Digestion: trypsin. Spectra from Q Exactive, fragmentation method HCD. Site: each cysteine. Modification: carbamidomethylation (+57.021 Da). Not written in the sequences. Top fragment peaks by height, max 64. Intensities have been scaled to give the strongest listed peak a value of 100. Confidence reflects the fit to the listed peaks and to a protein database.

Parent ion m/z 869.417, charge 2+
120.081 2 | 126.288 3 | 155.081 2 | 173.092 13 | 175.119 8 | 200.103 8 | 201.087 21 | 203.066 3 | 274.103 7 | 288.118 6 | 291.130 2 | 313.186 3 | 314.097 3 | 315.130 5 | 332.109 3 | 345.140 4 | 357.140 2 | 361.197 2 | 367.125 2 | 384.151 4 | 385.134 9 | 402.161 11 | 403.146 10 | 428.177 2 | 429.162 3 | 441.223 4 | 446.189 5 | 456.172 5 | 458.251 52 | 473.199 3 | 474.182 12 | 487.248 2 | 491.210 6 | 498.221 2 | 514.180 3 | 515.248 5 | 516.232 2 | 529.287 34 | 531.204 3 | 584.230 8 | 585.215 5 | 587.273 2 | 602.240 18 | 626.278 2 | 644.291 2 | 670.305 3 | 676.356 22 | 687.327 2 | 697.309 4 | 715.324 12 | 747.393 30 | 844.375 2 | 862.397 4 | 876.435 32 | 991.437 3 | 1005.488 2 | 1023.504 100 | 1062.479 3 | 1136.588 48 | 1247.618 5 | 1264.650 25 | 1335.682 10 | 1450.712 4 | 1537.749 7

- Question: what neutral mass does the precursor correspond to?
  1736.819 Da. Working: subtract the proton mass 1.00728 from the m/z, then multiply by 2.

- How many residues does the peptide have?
  Number of residues: 15.

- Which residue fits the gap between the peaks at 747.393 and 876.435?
  A difference of 129.042 is observed; it matches glutamate (E), residue mass 129.043.

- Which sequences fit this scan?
  AESDAQIFEAFAPWR, probability 99%

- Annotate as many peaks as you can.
  y1: 175.119
y2: 361.197
y3: 458.251
y4: 529.287
y5: 676.356
y6: 747.393
y7: 876.435
y8: 1023.504
y9: 1136.588
y10: 1264.650
y11: 1335.682
y12: 1450.712
y13: 1537.749
b2: 201.087
b3: 288.118
b4: 403.146
b5: 474.182
b6: 602.240
b7: 715.324
b8: 862.397
b9: 991.437
b10: 1062.479
y3-NH3: 441.223
y8-H2O: 1005.488
y10-NH3: 1247.618
b4-H2O: 385.134
b5-H2O: 456.172
b6-H2O: 584.230
b6-NH3: 585.215
b7-H2O: 697.309
b8-H2O: 844.375
a2: 173.092
a5: 446.189
a7: 687.327
int. AQ: 200.103
int. SD: 203.066
int. SDA: 274.103
int. AQI: 313.186
int. ESD-H2O: 314.097
int. DAQ: 315.130
int. ESD: 332.109
int. SDAQ: 402.161
imm F: 120.081